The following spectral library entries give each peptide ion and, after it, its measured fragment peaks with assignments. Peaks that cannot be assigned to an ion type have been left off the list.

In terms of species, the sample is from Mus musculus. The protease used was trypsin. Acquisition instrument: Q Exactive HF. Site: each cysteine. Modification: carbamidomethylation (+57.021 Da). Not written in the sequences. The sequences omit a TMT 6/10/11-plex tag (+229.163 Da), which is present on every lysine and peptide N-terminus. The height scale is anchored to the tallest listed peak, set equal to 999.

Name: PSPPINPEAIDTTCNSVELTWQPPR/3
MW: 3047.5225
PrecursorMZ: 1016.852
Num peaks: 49
133.043 46 imm C(cam)
158.093 43 y1-NH3
159.092 56 imm W
175.119 363 y1
185.092 33 SP internal
199.108 125 PE-CO internal
212.103 51 NP internal
227.103 303 PE internal
229.119 36 ID internal
230.170 154 intact tag
255.145 109 y2-NH3
262.086 35 TC internal
272.172 71 y2
275.081 52 CN internal
298.140 248 PEA internal
341.145 40 NPE internal
344.103 44 CNS-H2O internal
351.214 80 y3-H2O
352.198 216 y3-NH3
362.113 39 CNS internal
369.225 860 y3
386.260 75 a2
396.244 51 b2-H2O
412.183 36 NPEA internal
414.255 373 b2
422.240 99 PPIN internal
479.273 34 y4-H2O
497.284 133 y4
511.308 33 b3
526.251 65 PEAID internal
648.336 35 PPINPE internal
683.364 143 y5
693.451 190 a5
721.446 417 b5
784.411 183 y6
807.494 104 a6
818.463 35 b6-NH3
835.489 999 b6
897.495 139 y7
1026.538 174 y8
1061.585 158 b8
1104.625 43 a9
1125.608 71 y9
1132.622 201 b9
1212.638 76 y10
1245.706 88 b10
1326.683 54 y11
1360.734 68 b11
1486.713 56 y12
Confidence: 0.99

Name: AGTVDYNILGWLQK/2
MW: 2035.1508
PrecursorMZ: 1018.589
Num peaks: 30
101.072 20 imm Q
136.076 81 imm Y
159.092 127 imm W
230.171 999 intact tag
244.108 30 GW internal
273.213 126 a1
278.113 28 YN internal
301.208 139 b1
330.234 18 a2
358.229 113 b2
376.276 404 y1
431.282 63 a3
459.278 204 b3
487.309 25 y2-NH3
504.335 177 y2
530.350 63 a4
558.346 67 b4
617.420 135 y3
673.373 419 b5
803.498 60 y4
808.441 21 a6
836.435 102 b6
860.521 121 y5
922.479 27 a7
932.470 18 b7-H2O
950.480 316 b7
973.604 79 y6
1035.565 53 a8
1063.567 102 b8
1233.671 51 b10
Confidence: 0.99

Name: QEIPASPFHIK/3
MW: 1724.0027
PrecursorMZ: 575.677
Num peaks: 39
101.072 24 imm Q
102.056 34 imm E
110.072 934 imm H
120.081 91 imm F
141.102 46 PA-CO internal
157.097 28 SP-CO internal
169.098 83 PA internal
185.092 34 SP internal
223.156 168 HI-CO internal
230.171 419 intact tag
238.119 101 PAS-H2O internal
251.150 84 HI internal
256.130 80 PAS internal
257.140 25 FH-CO internal
285.135 76 FH internal
313.713 211 y3²⁺
330.234 63 a1
358.229 201 b1
376.276 898 y1
382.188 57 PFH internal
387.248 29 y4²⁺
435.773 13 y5²⁺
459.277 159 a2
487.272 999 b2
489.360 753 y2
572.362 172 a3
600.357 906 b3
626.419 286 y3
697.410 79 b4
740.451 53 a5
768.447 186 b5
773.488 67 y4
827.484 54 a6
837.468 174 b6-H2O
855.479 182 b6
870.547 53 y5
1071.605 29 a8
1099.597 25 b8
1125.666 24 y8
Confidence: 0.99

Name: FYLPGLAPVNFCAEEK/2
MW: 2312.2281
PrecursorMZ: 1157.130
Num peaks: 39
120.081 29 imm F
133.043 16 imm C(cam)
155.082 72 PG internal
169.134 54 PV-CO internal
197.129 36 PV internal
230.171 919 intact tag
262.119 26 NF internal
268.166 138 LPG internal
311.172 98 PVN internal
339.203 87 PGLA internal
349.245 257 a1
376.277 284 y1
377.239 777 b1
382.209 16 APVN internal
422.151 14 NFC internal
436.255 30 PGLAP internal
458.241 56 PVNF internal
487.312 10 y2-H2O
505.319 151 y2
512.309 311 a2
535.325 30 PGLAPV internal
540.303 999 b2
625.393 221 a3
634.364 94 y3
653.388 482 b3
705.400 126 y4
807.464 125 b5
865.430 109 y5
892.552 64 a6
920.547 111 b6
991.589 70 b7
1012.501 91 y6
1126.538 82 y7
1225.614 11 y8
1322.662 156 y9
1393.701 40 y10
1563.805 11 y12
1660.853 16 y13
1661.871 51 b13-H2O
Confidence: 0.99

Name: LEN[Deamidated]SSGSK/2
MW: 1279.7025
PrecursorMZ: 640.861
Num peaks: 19
102.056 24 imm E
230.170 999 intact tag
315.259 176 a1
343.254 184 b1
376.276 154 y1
444.302 79 a2
463.308 58 y2
472.297 212 b2
520.330 87 y3
587.325 611 b3
607.363 98 y4
674.357 52 b4
676.384 31 y5-H2O
694.394 552 y5
761.390 23 b5
792.398 23 y6-NH3
809.421 135 y6
920.460 24 y7-H2O
938.464 81 y7
Confidence: 0.99